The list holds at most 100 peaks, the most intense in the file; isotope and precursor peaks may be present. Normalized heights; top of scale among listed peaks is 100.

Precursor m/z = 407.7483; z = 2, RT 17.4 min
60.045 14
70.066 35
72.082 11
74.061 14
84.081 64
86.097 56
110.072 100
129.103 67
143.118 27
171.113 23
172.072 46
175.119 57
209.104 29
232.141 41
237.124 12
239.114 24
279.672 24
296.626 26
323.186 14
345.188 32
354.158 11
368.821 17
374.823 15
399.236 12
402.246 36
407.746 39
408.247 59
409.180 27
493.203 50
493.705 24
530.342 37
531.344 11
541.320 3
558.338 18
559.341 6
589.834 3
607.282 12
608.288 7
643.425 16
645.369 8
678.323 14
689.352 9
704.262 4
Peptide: GNLKQVR
Confidence in the match: 98%
PTMs: none; Elemental formula: C34H63N13O10; Monoisotopic mass: 813.4821 Da; Explained intensity: 33%; Bond coverage: 4 of 6; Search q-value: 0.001; Taxon: Mus musculus
Matched peaks:
- y1, 175.119
- y3, 402.246
- y4, 530.342
- y5, 643.425
- b2, 172.072
- p-NH3²⁺, 399.236
- p²⁺, 407.746
- imm V, 72.082
- imm K-NH3, 84.081
- imm L/I, 86.097
- y4 M+1, 531.344

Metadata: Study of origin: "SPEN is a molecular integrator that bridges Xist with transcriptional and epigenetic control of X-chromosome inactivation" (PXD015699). Species of origin: Mus musculus. Cleavage enzyme: trypsin. Peptides were fragmented with HCD and the spectra were recorded on Q Exactive HF-X.